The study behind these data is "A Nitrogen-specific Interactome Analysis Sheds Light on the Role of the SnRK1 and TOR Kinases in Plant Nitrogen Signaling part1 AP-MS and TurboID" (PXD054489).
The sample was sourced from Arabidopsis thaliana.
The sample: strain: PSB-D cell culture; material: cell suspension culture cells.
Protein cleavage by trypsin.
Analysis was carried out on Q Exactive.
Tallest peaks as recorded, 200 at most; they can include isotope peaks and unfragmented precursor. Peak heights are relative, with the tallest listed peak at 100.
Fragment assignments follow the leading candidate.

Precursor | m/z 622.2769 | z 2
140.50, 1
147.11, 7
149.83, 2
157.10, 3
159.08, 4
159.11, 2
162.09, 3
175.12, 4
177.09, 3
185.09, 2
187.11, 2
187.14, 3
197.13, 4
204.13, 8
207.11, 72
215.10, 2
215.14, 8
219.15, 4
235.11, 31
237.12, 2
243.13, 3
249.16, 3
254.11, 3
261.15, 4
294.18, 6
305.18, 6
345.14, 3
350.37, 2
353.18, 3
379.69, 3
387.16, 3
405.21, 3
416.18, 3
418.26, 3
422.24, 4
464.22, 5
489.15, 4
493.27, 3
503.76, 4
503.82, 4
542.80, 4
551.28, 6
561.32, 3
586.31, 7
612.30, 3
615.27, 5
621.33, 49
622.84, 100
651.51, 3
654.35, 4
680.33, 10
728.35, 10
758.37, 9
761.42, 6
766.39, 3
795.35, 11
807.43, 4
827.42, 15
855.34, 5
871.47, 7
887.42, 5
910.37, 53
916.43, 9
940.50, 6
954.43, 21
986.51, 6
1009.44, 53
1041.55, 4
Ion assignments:
* 207.11 = a2
* 1009.44 = y8
* 910.37 = y7
* 235.11 = b2
* 795.35 = y6
* 680.33 = y5
* 147.11 = y1
* 551.28 = y4
* 294.18 = y2
* 422.24 = y3
* 489.15 = internal-DDEE
* 405.21 = y3-NH3
* 215.10 = internal-VD
* 187.11 = internal-VD-CO
Candidate: SFVDDEEQFK
Probability correct: 0.99
Other possibilities: none in contention
Mods: none
Theoretical neutral mass: 1242.5404 Da
Cleavages seen: 8 of 9
Residues whose order the peaks leave open: S1-F2